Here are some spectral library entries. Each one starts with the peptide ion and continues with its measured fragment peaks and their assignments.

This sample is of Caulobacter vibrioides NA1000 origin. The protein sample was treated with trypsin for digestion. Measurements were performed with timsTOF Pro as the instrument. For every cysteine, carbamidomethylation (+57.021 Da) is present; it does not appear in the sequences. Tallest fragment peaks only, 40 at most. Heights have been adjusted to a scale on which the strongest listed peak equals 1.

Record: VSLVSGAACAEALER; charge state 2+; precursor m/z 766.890
1135.521	1.000
919.428	0.960 (y8)
1532.777	0.893 (precursor)
1047.488	0.887 (y10)
848.391	0.831 (y7)
282.181	0.681 (b3-H2O)
1134.519	0.585 (y11)
688.365	0.566 (y6)
300.193	0.425 (b3)
1346.670	0.414 (y13)
426.234	0.304
497.273	0.287
1234.598	0.255
617.319	0.248 (y5)
1233.583	0.240 (y12)
369.212	0.232
568.310	0.231
515.284	0.216
990.471	0.215 (y9)
685.388	0.202 (b8)
417.249	0.175 (y3)
488.285	0.165 (y4)
486.293	0.162 (b5)
371.267	0.153 (a4)
1415.699	0.150 (y14-H2O)
757.884	0.142 (precursor-H2O++)
586.351	0.132 (a7)
386.201	0.126
399.264	0.115 (b4)
596.342	0.115 (b7-H2O)
515.300	0.099
657.401	0.098
298.170	0.094
1047.458	0.094
717.352	0.090 (y14++)
412.218	0.088
1137.496	0.085
614.354	0.084 (b7)
255.188	0.083
992.482	0.083
Chance of being right: 99%